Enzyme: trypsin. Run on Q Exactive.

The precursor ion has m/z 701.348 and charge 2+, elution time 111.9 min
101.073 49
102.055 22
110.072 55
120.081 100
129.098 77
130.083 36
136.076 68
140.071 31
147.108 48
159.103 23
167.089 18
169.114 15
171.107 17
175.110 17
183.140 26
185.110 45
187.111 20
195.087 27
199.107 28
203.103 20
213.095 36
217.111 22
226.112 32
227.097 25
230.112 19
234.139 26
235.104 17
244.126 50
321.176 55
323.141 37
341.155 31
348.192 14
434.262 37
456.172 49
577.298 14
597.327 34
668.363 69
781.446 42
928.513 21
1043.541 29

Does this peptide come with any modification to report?
No reportable modification.

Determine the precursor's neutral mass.
1400.681 Da, obtained as 2 × (m/z − 1.00728).

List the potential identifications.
{"ETQDFIAYLSSK": "99%"}

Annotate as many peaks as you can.
321.176 [y3]; 434.262 [y4]; 597.327 [y5]; 668.363 [y6]; 781.446 [y7]; 928.513 [y8]; 1043.541 [y9]; 577.298 [y10-H2O++]; 456.172 [b4-H2O]; 102.055 [a1]; 203.103 [a2]; 230.112 [int(TQ)]; 348.192 [int(IAY)]; 101.073 [immonium Q]; 120.081 [immonium F]; 136.076 [immonium Y]

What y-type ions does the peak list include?
y3, y4, y5, y6, y7, y8 and y9.